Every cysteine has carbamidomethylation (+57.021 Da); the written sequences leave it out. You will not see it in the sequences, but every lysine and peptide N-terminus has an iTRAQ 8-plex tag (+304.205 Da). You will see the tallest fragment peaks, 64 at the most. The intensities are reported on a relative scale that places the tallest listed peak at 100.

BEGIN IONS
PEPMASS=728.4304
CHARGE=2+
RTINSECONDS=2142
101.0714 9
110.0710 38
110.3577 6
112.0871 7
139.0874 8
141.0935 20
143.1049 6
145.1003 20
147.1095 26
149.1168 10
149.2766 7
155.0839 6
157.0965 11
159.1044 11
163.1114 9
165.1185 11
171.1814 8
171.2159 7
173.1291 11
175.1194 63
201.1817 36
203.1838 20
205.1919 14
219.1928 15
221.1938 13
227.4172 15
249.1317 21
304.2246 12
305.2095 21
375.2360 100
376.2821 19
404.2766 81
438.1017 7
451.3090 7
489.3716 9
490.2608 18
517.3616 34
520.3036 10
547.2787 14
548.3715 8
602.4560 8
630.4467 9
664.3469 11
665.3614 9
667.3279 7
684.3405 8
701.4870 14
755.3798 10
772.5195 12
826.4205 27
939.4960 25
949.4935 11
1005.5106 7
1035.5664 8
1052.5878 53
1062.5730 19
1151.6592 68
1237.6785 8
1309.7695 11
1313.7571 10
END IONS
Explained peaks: 175.1194 y1; 375.2360 y3; 490.2608 y4; 547.2787 y5; 684.3405 y6; 755.3798 y7; 826.4205 y8; 939.4960 y9; 1052.5878 y10; 404.2766 b1; 517.3616 b2; 630.4467 b3; 701.4870 b4; 772.5195 b5; 667.3279 y6-NH3; 1035.5664 y10-NH3; 1151.6592 b9-NH3; 376.2821 a1; 489.3716 a2; 602.4560 a3; 110.0710 imm(H); 112.0871 imm(R-NH3); 305.2095 cleaved tag
Top hit: VLIAAHGN(+0.98)SLR, probability 99%
Formula: C57[13C]7H110N19[15N]O18
Monoisotopic mass: 1454.8512 Da
Precursor error: -3.4 ppm
Explained intensity: 59%
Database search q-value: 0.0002
Residues whose order the peaks leave open: S9-L10

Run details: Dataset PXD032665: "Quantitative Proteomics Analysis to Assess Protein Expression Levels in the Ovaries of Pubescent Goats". The sample comes from Capra hircus. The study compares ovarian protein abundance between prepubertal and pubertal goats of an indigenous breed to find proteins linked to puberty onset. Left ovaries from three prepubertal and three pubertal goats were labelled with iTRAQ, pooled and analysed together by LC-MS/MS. Sample conditions: strain: Anhui white goat; material: ovary; itraq mix: prepubertal and pubertal ovaries. Protease: trypsin. Instrument for these spectra: Q Exactive HF.